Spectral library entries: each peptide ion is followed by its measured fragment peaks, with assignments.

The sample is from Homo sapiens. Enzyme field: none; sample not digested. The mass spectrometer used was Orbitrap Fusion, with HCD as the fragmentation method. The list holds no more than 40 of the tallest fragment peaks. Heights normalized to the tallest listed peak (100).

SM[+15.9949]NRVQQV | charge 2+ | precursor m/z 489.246
84.044 39 imm Q-17
84.081 10
101.071 30 imm Q
118.086 13 y(1)
129.102 9
136.039 9
143.081 11
154.050 30
171.076 11 b(2)-64
173.481 25
183.113 19
200.038 7
228.134 42 y(2)-18
229.118 33 y(2)-17
235.075 18 b(2)
240.098 11
246.145 33 y(2)
254.125 8
340.151 8
356.194 7 y(3)-18
357.176 8 y(3)-17
366.676 15 b(6)^2
375.189 10
422.193 21 b(7)-17^2
430.706 77 b(7)^2
441.220 19 b(4)-64
480.240 10 precursor-18^2
480.733 48 precursor-17^2
505.219 29 b(4)
540.289 10 b(5)-64
576.292 12 a(5)
604.288 40 b(5)
640.351 13
668.347 21 b(6)-64
704.349 8 a(6)
709.362 8
726.388 21 y(6)-17
732.345 100 b(6)
743.415 33 y(6)
860.404 17 b(7)
Est. probability: 99%